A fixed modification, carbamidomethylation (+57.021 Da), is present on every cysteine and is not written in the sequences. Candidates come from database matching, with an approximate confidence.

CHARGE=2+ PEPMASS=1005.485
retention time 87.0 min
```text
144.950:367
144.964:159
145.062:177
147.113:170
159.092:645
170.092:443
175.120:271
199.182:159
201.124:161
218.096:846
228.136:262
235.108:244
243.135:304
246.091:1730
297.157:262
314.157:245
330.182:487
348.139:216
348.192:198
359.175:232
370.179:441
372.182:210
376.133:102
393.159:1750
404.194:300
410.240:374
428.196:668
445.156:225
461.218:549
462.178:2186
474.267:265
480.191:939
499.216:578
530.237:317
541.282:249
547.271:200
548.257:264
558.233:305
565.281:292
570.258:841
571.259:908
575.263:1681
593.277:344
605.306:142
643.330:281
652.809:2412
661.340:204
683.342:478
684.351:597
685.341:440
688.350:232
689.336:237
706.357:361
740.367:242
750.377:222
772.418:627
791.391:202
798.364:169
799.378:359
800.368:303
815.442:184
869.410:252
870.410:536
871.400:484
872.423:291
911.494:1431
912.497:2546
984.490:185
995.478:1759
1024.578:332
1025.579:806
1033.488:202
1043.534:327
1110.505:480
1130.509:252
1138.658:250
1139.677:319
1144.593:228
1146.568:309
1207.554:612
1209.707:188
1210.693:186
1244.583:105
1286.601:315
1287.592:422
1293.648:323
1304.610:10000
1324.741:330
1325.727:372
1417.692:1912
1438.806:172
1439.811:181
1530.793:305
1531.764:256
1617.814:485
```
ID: NMFSILPPDGFWMGLER
Match confidence: secure
Mods: none
Chemical formula: C93H136N22O24S2
Cleavages seen: 12 of 16
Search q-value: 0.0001
Species: Psylliodes chrysocephalus
Order not fixed by the main ion series: N1-M2, G10-F11, G14-E16
Marked peaks: 159.092 Imm-W | 175.120 y1 | 201.124 int SI | 218.096 a2 | 235.108 int FS | 243.135 int LE | 246.091 b2 | 330.182 int FSI-H2O | 348.192 int FSI | 376.133 b3-NH3 | 393.159 b3 | 462.178 b4-H2O | 474.267 y4 | 480.191 b4 | 565.281 a5 | 575.263 b5-H2O | 593.277 b5 | 605.306 y5 | 652.809 y11^2+ | 688.350 b6-H2O | 689.336 b6-NH3 | 706.357 b6 | 791.391 y6 | 995.478 y8 | 1110.505 y9 | 1207.554 y10 | 1286.601 y11-H2O | 1287.592 y11-NH3 | 1304.610 y11 | 1417.692 y12 | 1530.793 y13 | 1617.814 y14

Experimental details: This sample is of Psylliodes chrysocephalus origin. Sample details: material: whole body, adult females (pool of 4). The digestion used trypsin. Spectra were recorded on Q Exactive using HCD fragmentation.